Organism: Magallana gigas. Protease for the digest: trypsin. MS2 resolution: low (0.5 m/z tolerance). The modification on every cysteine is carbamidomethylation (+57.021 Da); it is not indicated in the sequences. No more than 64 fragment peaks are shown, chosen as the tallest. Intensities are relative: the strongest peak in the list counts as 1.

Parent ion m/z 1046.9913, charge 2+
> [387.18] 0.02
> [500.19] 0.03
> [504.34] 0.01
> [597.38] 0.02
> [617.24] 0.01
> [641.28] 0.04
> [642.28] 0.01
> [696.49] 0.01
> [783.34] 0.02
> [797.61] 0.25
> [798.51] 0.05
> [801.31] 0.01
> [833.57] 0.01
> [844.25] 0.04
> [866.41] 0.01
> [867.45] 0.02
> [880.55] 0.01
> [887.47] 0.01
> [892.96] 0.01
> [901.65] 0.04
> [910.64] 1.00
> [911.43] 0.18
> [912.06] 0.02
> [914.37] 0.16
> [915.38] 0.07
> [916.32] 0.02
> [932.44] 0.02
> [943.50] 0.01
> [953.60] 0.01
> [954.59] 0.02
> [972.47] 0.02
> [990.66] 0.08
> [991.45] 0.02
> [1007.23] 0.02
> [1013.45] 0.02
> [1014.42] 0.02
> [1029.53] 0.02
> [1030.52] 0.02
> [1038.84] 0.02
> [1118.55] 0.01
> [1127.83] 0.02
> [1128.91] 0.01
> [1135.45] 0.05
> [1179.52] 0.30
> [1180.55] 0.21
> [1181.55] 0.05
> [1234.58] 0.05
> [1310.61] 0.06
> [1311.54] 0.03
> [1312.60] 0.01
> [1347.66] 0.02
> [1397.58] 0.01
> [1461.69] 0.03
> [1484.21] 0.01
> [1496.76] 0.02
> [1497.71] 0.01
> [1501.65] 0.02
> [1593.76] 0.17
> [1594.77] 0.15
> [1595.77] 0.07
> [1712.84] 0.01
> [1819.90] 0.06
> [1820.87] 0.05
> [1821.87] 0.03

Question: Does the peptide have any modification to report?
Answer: No, nothing to report.

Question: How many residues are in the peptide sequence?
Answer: 18 residues long.

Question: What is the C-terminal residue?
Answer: Lysine [K].

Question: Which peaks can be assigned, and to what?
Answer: 866.41 -> y8, 1179.52 -> y11 +PES, 1310.61 -> y12 +M, 1593.76 -> y14 +PW, 797.61 -> y14^2, 1819.90 -> y16 +PE, 910.64 -> y16^2, 990.66 -> y17^2 +C, 500.19 -> b4, 914.37 -> b7 +PWM, 1397.58 -> b12, 901.65 -> y16-18^2, 915.38 -> b7 isotope, 1180.55 -> y11 isotope, 1311.54 -> y12 isotope, 1594.77 -> y14 isotope, 1820.87 -> y16 isotope

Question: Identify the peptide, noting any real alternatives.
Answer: ICPEPWMPESGLVTDSFK (confidence 99%)

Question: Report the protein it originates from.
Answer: long-chain-fatty-acid--CoA ligase (A0A8W8IL50), residues 635 to 652; it is shared, with other genes numbering 1.